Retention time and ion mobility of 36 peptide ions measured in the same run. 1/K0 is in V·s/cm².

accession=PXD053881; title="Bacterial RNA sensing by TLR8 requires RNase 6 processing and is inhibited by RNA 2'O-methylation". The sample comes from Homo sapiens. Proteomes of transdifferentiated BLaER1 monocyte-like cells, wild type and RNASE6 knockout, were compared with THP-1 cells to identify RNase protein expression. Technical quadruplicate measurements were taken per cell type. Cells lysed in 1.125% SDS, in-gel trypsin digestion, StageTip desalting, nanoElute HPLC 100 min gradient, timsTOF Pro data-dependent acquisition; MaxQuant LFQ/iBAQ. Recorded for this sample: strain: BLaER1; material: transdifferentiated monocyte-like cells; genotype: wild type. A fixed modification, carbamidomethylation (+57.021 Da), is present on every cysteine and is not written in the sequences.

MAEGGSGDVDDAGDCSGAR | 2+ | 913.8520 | 13.0 min | 1.086
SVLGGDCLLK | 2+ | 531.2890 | 48.9 min | 0.868
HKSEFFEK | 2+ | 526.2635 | 7.7 min | 0.859
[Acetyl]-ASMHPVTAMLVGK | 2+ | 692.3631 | 52.4 min | 0.989
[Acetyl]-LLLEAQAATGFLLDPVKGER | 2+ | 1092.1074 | 91.7 min | 1.299
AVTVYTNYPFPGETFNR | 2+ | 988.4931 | 72.1 min | 1.160
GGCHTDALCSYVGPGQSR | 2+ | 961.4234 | 28.7 min | 1.119
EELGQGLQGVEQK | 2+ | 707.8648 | 34.9 min | 0.969
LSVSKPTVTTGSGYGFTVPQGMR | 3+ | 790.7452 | 63.5 min | 0.944
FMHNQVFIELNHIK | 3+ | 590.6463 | 57.4 min | 0.880
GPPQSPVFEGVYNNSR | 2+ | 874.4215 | 51.5 min | 1.079
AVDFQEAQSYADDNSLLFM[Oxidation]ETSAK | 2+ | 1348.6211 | 78.0 min | 1.350
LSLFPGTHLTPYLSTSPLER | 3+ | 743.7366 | 82.0 min | 0.904
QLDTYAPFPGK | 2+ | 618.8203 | 48.3 min | 0.925
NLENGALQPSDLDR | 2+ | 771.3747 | 45.6 min | 1.011
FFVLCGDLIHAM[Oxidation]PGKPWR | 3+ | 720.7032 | 74.1 min | 0.938
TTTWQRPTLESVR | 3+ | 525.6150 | 37.8 min | 0.822
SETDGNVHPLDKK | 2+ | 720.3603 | 7.0 min | 0.988
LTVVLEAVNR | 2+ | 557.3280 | 51.7 min | 0.872
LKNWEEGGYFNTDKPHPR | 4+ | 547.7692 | 31.7 min | 0.831
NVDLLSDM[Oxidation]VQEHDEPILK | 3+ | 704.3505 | 63.9 min | 0.916
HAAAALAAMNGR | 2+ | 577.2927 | 13.7 min | 0.902
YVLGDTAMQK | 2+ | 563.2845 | 31.1 min | 0.891
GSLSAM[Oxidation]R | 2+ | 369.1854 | 4.6 min | 0.712
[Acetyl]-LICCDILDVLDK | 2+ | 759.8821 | 92.0 min | 1.006
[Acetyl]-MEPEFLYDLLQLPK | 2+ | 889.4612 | 95.5 min | 1.180
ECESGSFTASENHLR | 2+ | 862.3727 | 20.2 min | 1.104
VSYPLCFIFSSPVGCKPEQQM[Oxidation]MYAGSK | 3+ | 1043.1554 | 84.2 min | 1.064
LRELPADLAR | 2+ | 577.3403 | 30.4 min | 0.908
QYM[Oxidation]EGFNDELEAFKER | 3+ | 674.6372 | 60.1 min | 0.933
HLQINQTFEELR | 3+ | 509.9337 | 51.3 min | 0.816
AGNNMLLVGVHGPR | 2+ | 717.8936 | 47.5 min | 1.011
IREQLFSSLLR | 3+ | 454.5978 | 64.6 min | 0.742
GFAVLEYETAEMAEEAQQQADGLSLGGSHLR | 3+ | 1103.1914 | 88.9 min | 1.236
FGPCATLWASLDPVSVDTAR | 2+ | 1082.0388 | 87.3 min | 1.213
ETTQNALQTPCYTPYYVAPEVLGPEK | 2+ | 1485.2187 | 78.6 min | 1.408